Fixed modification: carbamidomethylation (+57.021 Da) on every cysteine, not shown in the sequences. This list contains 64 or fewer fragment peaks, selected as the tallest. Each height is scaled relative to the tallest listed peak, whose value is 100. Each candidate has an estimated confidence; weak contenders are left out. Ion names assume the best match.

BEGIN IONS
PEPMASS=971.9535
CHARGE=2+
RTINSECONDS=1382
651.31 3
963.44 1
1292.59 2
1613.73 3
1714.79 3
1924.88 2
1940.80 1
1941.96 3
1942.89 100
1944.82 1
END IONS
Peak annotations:
* 1292.59 = y(11)
* 1613.73 = y(14)
* 1714.79 = y(15)
* 651.31 = b(6)
* 963.44 = precursor-NH3++
* 1942.89 = precursor
Sequences that fit:
* VETPSHPGGVSEEFWER, probability 0.60

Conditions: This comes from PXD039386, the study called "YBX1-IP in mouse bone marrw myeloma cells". Species of origin: Mus musculus. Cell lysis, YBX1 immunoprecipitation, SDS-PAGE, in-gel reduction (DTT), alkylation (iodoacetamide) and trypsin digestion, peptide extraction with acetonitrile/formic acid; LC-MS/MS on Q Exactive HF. The proteins were cleaved with trypsin. Setup: Q Exactive HF, CID.